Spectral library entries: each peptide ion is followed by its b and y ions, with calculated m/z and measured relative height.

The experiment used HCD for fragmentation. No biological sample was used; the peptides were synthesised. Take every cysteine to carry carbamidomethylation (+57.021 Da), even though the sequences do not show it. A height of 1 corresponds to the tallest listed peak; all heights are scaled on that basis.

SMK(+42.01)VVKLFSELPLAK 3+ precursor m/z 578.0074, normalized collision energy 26
147.113 ... 0.020 "y1+"; 218.150 ... 0.030 "y2+"; 219.080 ... 0.090 "b2+";
358.212 ... 0.030 "b6++"; 379.226 ... 0.010 "y7++"; 389.185 ... 0.160 "b3+";
414.754 ... 0.020 "b7++"; 428.287 ... 0.130 "y4+"; 452.761 ... 0.030 "y8++";
488.254 ... 0.060 "b4+"; 541.371 ... 0.060 "y5+"; 573.350 ... 0.110 "y10++";
587.322 ... 0.070 "b5+"; 596.326 ... 0.010 "b10++"; 622.884 ... 0.160 "y11++";
652.868 ... 0.010 "b11++"; 670.413 ... 0.060 "y6+"; 672.419 ... 0.290 "y12++";
715.417 ... 0.020 "b6+"; 757.471 ... 1.000 "y13++"; 822.992 ... 0.020 "y14++";
828.501 ... 0.090 "b7+"; 904.514 ... 0.120 "y8+"; 975.570 ... 0.020 "b8+";
1017.598 ... 0.060 "y9+"; 1145.693 ... 0.020 "y10+"; 1191.644 ... 0.010 "b10+";
1304.728 ... 0.010 "b11+"

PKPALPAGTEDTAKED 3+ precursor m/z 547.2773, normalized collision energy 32
134.045 ... 0.848 "y1+"; 226.155 ... 1.000 "b2+"; 338.213 ... 0.293 "b7++";
366.724 ... 0.141 "b8++"; 391.182 ... 0.511 "y3+"; 394.245 ... 0.228 "b4+";
404.172 ... 0.141 "y7++"; 417.248 ... 0.196 "b9++"; 462.219 ... 0.304 "y4+";
507.329 ... 0.707 "b5+"; 563.267 ... 0.511 "y5+"; 567.251 ... 0.641 "y11++";
678.294 ... 0.826 "y6+"; 732.440 ... 0.348 "b8+"; 807.337 ... 0.522 "y7+";
908.384 ... 0.250 "y8+"; 965.406 ... 0.467 "y9+"; 1036.443 ... 0.337 "y10+";
1133.496 ... 0.315 "y11+"

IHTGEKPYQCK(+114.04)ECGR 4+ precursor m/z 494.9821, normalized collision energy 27
175.119 ... 0.040 "y1+"; 196.589 ... 0.020 "y3++"; 232.140 ... 0.200 "y2+";
251.150 ... 1.000 "b2+"; 333.682 ... 0.020 "b6++"; 352.198 ... 0.130 "b3+";
382.179 ... 0.050 "y5++"; 392.171 ... 0.750 "y3+"; 437.857 ... 0.170 "y9+++";
463.740 ... 0.030 "b8++"; 480.555 ... 0.030 "y10+++"; 486.238 ... 0.190 "b11+++";
521.214 ... 0.620 "y4+"; 523.570 ... 0.100 "y11+++"; 526.224 ... 0.030 "y7++";
527.769 ... 0.050 "b9++"; 529.252 ... 0.090 "b12+++"; 542.577 ... 0.130 "y12+++";
576.259 ... 0.960 "y13+++"; 582.596 ... 0.030 "b13+++"; 607.785 ... 0.170 "b10++";
621.946 ... 0.690 "y14+++"; 656.282 ... 0.380 "y9++"; 666.357 ... 0.070 "b6+";
720.330 ... 0.060 "y10++"; 763.352 ... 0.070 "y5+"; 784.851 ... 0.070 "y11++";
813.362 ... 0.120 "y12++"; 863.885 ... 0.020 "y13++"; 923.382 ... 0.070 "y6+"

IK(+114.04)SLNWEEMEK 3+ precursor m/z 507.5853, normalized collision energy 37
147.113 ... 1.000 "y1+"; 276.155 ... 0.530 "y2+"; 356.229 ... 0.240 "b2+";
407.196 ... 0.500 "y3+"; 443.261 ... 0.280 "b3+"; 536.238 ... 0.820 "y4+";
556.345 ... 0.170 "b4+"; 665.281 ... 0.660 "y5+"; 670.388 ... 0.230 "b5+";
851.360 ... 0.300 "y6+"

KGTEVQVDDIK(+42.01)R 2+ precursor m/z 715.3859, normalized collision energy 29
175.119 ... 0.280 "y1+"; 186.124 ... 0.140 "b2+"; 287.171 ... 0.080 "b3+";
345.224 ... 0.090 "y2+"; 416.214 ... 0.200 "b4+"; 458.248 ... 0.020 "y7++";
458.309 ... 0.620 "y3+"; 515.282 ... 0.310 "b5+"; 573.336 ... 0.500 "y4+";
643.341 ... 0.130 "b6+"; 651.338 ... 0.040 "y11++"; 688.362 ... 0.490 "y5+";
742.409 ... 0.160 "b7+"; 787.431 ... 0.650 "y6+"; 857.436 ... 0.220 "b8+";
915.489 ... 1.000 "y7+"; 972.463 ... 0.310 "b9+"; 1014.558 ... 0.690 "y8+";
1085.547 ... 0.100 "b10+"; 1143.600 ... 0.270 "y9+"; 1244.648 ... 0.230 "y10+";
1255.653 ... 0.090 "b11+"; 1301.670 ... 0.750 "y11+"

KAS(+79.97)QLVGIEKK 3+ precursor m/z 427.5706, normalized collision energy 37
147.113 ... 0.288 "y1+"; 200.139 ... 0.318 "b2+"; 275.208 ... 0.591 "y2+";
287.682 ... 0.061 "y5++"; 404.250 ... 0.273 "y3+"; 495.196 ... 0.182 "b4+";
517.334 ... 0.091 "y4+"; 574.356 ... 1.000 "y5+"; 608.280 ... 0.182 "b5+";
673.424 ... 0.167 "y6+"